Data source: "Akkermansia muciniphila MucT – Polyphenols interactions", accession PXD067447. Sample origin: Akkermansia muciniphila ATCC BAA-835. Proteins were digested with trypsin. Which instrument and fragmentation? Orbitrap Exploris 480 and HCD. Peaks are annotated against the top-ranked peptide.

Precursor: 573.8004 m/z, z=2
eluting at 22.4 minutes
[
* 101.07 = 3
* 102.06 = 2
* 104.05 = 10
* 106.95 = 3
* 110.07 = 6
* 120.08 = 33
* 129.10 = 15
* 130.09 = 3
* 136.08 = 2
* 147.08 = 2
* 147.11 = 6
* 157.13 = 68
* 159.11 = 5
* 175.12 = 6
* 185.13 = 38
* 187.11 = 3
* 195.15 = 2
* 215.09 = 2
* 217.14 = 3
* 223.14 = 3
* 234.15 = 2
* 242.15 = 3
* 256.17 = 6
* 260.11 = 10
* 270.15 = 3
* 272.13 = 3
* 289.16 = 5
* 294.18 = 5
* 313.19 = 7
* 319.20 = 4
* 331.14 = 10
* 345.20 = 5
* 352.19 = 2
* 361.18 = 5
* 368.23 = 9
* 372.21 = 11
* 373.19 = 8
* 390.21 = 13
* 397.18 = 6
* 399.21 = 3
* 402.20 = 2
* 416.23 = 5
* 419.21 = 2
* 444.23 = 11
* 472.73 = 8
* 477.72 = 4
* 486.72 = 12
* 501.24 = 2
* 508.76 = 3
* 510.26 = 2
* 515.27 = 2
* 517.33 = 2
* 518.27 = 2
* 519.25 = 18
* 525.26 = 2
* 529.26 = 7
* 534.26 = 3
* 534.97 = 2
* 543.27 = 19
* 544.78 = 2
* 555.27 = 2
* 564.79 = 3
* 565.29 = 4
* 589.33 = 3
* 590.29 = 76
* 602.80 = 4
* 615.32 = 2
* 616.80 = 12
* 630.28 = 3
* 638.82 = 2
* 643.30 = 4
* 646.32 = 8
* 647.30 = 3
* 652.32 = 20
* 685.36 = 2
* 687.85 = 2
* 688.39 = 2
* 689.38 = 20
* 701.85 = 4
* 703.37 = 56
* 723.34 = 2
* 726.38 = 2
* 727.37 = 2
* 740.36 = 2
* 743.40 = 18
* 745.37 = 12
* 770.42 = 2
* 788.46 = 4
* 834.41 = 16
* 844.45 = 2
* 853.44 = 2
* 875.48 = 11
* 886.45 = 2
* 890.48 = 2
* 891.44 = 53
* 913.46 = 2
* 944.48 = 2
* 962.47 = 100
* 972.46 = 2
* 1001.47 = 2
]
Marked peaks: 175.12 = y1, 289.16 = y3, 390.21 = y4, 519.25 = y5, 590.29 = y6, 703.37 = y7, 352.19 = y7^2, 834.41 = y8, 891.44 = y9, 962.47 = y10, 185.13 = b2, 256.17 = b3, 313.19 = b4, 444.23 = b5, 501.24 = y5-H2O, 685.36 = y7-H2O, 157.13 = a2, 416.23 = a5, 564.79 = prec-H2O^2, 242.15 = int. IAG, 260.11 = int. AGM, 373.19 = int. IAGM, 102.06 = imm E, 104.05 = imm M, 565.29 = prec-H2O^2+i
Candidate sequences:
* AIAGMIAETGGR (0.99)
Modifications: none
Theoretical neutral mass: 1145.5863 Da
Cleavages seen: 9 of 11
Protein match: ABC transporter related (Amuc_0963, B2UQR0)
Position in protein: 50-61
Protein's organism: Akkermansia muciniphila
Measured neutral mass: 1145.586 Da
Stretches of unproven order: A1-I2
Probably mixed in: TAKTEDVVSVGDVVTAK/3 at m/z 573.64, with 147.11 = y1, 319.20 = y3, 517.33 = y5, 689.38 = y7, 745.37 = b7, 844.45 = b8, 875.48 = y9